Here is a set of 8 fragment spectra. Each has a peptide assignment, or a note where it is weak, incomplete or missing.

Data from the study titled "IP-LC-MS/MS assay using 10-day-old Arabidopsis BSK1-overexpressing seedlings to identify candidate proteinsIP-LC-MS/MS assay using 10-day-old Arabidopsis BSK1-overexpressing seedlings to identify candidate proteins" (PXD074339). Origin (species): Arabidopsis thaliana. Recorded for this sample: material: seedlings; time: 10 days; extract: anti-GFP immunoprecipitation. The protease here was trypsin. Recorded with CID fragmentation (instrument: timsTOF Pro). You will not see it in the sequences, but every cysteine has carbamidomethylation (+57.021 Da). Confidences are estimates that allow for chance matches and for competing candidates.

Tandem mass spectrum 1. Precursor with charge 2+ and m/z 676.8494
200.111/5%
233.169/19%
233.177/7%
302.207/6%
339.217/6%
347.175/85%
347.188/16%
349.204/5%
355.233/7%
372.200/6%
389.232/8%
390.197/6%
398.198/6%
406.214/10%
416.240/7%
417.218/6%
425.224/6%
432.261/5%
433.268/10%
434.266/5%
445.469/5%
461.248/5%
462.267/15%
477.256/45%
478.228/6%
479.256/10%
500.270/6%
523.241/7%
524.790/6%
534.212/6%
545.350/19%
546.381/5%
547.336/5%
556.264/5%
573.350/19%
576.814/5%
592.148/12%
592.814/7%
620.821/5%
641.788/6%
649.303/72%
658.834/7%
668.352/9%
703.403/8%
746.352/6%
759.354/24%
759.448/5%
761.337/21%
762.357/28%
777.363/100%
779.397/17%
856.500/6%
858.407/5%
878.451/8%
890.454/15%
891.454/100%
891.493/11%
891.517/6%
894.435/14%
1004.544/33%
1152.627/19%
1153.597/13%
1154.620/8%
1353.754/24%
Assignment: not identified

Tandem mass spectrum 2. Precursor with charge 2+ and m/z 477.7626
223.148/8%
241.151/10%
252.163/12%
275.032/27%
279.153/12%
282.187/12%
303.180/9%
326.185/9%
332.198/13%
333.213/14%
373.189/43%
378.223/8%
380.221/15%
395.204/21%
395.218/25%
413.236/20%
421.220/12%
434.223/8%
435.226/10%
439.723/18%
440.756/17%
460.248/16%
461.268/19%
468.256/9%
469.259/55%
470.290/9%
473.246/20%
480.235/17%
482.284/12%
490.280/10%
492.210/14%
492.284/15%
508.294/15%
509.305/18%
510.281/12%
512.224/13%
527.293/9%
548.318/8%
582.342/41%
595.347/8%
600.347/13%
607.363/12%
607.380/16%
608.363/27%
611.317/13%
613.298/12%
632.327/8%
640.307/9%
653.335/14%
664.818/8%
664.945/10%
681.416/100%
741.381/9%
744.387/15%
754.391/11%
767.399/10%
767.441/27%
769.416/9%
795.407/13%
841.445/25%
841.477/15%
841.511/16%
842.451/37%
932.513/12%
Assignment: unassigned

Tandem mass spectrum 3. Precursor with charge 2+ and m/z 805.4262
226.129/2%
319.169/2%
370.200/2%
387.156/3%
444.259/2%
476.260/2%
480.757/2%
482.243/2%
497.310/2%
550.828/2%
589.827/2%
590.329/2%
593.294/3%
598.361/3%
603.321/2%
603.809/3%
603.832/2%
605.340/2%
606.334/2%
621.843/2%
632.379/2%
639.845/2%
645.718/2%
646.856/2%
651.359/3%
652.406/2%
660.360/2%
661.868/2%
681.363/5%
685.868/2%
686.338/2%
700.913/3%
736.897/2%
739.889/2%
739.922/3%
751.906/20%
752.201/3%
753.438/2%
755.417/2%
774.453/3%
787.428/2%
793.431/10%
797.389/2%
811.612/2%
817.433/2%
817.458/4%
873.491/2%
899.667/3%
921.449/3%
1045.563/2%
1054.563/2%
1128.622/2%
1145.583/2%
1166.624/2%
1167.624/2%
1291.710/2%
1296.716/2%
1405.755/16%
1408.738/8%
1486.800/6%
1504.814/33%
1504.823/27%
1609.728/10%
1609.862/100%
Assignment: unidentified

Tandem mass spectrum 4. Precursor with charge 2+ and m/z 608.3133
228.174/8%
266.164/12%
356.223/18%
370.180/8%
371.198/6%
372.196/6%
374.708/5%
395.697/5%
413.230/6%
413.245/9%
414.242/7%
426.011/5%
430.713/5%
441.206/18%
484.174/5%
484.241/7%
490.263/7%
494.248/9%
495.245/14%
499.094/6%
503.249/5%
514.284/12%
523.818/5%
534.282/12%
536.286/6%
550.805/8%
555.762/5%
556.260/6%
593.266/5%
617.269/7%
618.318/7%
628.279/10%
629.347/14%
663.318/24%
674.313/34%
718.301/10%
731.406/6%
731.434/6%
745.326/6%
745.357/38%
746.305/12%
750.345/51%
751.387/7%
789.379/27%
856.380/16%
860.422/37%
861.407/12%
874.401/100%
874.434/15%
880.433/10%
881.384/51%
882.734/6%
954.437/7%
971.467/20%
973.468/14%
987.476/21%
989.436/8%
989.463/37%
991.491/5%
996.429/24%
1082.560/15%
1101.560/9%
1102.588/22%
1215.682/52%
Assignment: unassigned

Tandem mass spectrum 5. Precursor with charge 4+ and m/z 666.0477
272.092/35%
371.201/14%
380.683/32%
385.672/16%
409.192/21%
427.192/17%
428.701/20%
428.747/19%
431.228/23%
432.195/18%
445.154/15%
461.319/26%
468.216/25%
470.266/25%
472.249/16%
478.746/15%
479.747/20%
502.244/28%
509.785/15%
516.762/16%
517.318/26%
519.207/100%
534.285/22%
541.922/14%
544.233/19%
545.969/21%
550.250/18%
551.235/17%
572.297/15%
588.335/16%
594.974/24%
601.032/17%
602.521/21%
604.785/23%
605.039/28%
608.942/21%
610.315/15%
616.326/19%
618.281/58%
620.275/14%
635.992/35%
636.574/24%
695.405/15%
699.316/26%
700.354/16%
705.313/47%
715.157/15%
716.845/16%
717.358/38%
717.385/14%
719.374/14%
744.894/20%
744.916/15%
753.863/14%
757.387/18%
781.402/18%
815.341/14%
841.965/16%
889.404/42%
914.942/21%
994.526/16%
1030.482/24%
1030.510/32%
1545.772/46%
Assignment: unknown

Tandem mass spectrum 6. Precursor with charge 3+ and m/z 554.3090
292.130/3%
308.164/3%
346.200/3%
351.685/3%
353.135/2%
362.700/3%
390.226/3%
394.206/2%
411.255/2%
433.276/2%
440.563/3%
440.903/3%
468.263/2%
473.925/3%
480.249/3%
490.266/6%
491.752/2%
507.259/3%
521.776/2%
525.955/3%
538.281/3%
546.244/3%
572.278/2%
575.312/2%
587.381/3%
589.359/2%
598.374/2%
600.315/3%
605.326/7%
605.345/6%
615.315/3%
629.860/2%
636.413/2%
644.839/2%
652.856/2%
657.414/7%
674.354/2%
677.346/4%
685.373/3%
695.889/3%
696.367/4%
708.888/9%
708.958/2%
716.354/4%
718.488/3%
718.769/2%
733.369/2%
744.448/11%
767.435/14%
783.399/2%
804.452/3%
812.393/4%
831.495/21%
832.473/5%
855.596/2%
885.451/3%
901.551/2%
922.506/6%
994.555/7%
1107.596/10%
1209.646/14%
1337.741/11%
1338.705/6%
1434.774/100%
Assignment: no confident match

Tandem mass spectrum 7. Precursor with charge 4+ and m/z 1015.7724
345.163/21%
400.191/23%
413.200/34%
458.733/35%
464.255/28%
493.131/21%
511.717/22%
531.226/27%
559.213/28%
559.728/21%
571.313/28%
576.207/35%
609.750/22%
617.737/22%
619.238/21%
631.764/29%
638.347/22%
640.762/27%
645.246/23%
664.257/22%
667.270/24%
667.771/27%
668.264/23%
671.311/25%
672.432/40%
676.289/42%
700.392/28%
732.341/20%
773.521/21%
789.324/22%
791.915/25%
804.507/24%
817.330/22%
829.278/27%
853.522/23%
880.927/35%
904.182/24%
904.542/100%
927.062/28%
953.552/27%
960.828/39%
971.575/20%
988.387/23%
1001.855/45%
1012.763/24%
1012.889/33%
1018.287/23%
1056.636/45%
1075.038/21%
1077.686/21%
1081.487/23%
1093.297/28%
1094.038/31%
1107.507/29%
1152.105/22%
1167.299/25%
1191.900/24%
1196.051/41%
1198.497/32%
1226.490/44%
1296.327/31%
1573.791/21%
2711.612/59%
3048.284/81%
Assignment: not identified

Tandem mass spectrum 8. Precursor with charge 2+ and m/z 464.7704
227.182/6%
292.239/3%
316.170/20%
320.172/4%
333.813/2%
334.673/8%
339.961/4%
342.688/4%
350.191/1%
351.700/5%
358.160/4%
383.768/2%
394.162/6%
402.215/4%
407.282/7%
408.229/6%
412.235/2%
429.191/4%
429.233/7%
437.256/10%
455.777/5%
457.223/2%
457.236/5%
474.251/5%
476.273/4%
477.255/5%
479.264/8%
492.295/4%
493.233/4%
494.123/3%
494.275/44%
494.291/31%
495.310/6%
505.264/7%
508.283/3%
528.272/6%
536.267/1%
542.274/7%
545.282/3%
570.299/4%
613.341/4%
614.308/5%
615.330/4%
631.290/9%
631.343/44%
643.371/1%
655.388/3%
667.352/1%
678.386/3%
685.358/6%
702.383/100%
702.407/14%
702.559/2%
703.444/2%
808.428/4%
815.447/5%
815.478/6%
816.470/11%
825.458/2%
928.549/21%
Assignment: LIAHGYVR (confidence 0.65)
Assignments: 316.170 = y5²⁺ | 408.229 = y7²⁺ | 429.191 = internal AHGY | 437.256 = y3 | 457.223 = internal HGYV | 492.295 = b5 | 494.275 = y4 | 614.308 = y5-NH3 | 631.343 = y5 | 815.447 = y7